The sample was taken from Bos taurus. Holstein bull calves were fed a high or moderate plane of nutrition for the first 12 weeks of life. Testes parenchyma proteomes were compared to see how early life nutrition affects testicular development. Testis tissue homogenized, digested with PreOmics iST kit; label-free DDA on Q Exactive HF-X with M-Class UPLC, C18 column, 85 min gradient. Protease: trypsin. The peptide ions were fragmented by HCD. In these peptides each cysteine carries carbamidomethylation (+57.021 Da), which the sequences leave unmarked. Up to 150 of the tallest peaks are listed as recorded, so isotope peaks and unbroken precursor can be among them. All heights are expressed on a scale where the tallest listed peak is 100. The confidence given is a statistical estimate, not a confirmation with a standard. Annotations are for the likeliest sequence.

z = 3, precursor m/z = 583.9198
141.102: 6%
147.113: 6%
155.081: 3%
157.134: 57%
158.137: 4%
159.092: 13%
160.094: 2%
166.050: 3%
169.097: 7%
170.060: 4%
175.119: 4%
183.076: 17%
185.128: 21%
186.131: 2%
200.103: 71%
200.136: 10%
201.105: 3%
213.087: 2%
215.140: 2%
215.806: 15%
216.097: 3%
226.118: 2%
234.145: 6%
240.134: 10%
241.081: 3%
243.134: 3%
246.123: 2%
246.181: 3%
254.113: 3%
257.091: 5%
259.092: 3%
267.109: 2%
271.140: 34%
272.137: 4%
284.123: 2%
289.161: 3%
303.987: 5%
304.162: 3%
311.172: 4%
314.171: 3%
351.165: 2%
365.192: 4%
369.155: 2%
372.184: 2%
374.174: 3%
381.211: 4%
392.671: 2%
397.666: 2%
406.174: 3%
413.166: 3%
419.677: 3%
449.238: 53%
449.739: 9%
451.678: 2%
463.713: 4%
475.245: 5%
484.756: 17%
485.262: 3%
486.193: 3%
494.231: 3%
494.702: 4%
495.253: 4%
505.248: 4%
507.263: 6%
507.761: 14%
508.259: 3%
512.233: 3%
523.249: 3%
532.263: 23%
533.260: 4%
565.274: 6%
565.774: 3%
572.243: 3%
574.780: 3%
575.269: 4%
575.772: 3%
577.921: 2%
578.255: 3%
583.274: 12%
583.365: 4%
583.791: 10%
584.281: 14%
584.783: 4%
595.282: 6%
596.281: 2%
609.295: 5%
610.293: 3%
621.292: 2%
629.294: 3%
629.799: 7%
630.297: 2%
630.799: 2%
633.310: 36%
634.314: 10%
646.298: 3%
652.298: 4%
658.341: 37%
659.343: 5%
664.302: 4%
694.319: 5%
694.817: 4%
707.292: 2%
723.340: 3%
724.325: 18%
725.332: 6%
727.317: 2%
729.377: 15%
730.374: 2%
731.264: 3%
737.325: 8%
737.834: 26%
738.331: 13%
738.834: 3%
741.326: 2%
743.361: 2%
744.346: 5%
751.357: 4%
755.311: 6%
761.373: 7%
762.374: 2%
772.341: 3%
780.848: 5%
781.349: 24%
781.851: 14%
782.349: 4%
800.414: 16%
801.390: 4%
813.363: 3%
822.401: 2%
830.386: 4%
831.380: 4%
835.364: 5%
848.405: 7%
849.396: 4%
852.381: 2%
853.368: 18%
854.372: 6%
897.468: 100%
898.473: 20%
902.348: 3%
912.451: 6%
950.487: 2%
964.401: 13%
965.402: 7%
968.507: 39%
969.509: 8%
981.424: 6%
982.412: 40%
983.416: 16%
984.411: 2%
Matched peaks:
| m/z | ion |
|---|---|
| 633.310 | y5 |
| 532.263 | y4 |
| 159.092 | imm(W) |
| 634.314 | y5 iso1 |
| 200.136 | a2 |
| 848.405 | y7 |
| 761.373 | y6 |
| 755.311 | b6 |
| 595.282 | b5 |
| 744.346 | y6-NH3 |
| 475.245 | y3 |
| 175.119 | y1 |
| 831.380 | y7-NH3 |
| 830.386 | y7-H2O |
| 365.192 | b3 |
| 272.137 | y2-NH3 |
| 494.231 | b4 |
| 289.161 | y2 |
| 578.255 | b5-NH3 |
| 902.348 | b7 |
| 486.193 | b8-H2O 2+ |
| 596.281 | b5 iso1 |
| 160.094 | imm(W) iso1 |
| 372.184 | y6-H2O 2+ |
| 762.374 | y6 iso1 |
| 743.361 | y6-H2O |
| 577.921 | precursor-H2O 3+ |
| 451.678 | b7 2+ |
| 369.155 | b6-H2O 2+ |
| 727.317 | a6 |
Shortlist:
- NIHETCM(+15.99)SQTGWNR	very likely, 90%
Modified residues: oxidation on M7; Explained intensity: 14%; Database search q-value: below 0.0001; Order not shown by the fragments: N1-H3
Likely also present: AIEENNNFSK, charge 2, m/z 583.28; its peaks: y1 147.113, b2 185.128, y2 234.145, b3 314.171, y3 381.211, y4 495.253, y5 609.295, y6 723.340, y7 852.381, y8 981.424